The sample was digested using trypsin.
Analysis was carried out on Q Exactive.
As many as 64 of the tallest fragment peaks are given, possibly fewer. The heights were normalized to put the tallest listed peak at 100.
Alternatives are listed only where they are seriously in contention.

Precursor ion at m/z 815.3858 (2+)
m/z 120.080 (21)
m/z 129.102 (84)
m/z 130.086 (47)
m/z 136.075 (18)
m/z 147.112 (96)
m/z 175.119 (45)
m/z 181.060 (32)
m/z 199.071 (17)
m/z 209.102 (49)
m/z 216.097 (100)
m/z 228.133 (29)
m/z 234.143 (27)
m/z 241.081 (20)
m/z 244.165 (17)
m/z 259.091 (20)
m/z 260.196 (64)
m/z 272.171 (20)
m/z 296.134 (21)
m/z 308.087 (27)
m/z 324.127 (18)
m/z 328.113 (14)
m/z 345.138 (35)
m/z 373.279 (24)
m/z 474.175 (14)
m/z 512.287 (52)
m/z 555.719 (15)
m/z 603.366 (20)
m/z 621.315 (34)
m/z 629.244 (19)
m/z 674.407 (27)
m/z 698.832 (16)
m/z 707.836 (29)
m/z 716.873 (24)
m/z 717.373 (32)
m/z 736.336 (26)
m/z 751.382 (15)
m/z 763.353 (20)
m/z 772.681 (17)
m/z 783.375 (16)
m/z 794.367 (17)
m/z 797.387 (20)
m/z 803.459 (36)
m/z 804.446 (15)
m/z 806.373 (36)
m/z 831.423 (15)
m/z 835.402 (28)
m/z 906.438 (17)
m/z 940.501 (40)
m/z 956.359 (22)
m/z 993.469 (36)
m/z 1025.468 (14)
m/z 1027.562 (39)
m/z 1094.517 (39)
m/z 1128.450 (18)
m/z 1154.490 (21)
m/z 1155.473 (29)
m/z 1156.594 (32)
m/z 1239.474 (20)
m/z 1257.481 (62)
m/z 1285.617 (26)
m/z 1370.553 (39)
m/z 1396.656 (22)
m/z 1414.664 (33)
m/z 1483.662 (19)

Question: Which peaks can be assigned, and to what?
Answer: y1 at 147.112 | y2 at 260.196 | y3 at 373.279 | y5 at 603.366 | y6 at 674.407 | y7 at 803.459 | y8 at 940.501 | y10 at 1156.594 | y11 at 1285.617 | y12 at 1414.664 | y12++ at 707.836 | b2 at 216.097 | b3 at 345.138 | b4 at 474.175 | b8 at 956.359 | b10 at 1128.450 | b11 at 1257.481 | b11++ at 629.244 | b12 at 1370.553 | b13 at 1483.662 | y1-H2O at 129.102 | y1-NH3 at 130.086 | y12-H2O at 1396.656 | y12-H2O++ at 698.832 | y13-NH3++ at 763.353 | b2-NH3 at 199.071 | b3-NH3 at 328.113 | b10-H2O++ at 555.719 | b11-H2O at 1239.474 | precursor-H2O++ at 806.373 | internal-EE-H2O at 241.081 | internal-EE at 259.091

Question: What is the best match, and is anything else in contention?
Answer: SQEEESHEATELLK (confident, 99%)

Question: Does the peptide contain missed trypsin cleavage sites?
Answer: No missed sites.

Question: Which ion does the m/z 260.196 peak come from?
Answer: m/z 260.196 is identified as y2, representing the last 2 residues (LK), charge 1+.